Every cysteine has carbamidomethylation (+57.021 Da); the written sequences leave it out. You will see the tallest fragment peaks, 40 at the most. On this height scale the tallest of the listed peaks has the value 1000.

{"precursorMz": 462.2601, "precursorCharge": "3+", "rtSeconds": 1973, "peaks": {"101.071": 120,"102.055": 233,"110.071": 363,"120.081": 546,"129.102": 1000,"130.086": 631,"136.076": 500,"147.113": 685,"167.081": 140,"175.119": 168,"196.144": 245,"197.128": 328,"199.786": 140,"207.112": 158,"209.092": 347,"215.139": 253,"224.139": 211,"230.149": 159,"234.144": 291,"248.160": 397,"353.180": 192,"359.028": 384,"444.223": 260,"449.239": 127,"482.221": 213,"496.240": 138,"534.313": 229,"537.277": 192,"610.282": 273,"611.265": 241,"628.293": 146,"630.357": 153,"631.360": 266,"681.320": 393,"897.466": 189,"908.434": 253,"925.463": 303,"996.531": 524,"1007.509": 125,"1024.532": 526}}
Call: KN(-nh3)ANRPNFVITK
Probability: 35%
Alternatives: anything else 65%
Identified fragments: {"immonium F": 120.081, "y1-18": 129.102, "y1-17": 130.086, "y1": 147.113, "b2-17": 209.092, "y2-18": 230.149, "y2": 248.160, "a8": 897.466, "b8-17": 908.434, "b8": 925.463, "a9": 996.531, "b9-17": 1007.509, "b9": 1024.532}

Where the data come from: This sample is of Schistosoma mansoni origin. Experimental condition: material: esophageal fragment of adult worm; time: adult, 45 days after mouse infection. Proteins were digested with trypsin. For these measurements the instrument was Q Exactive HF.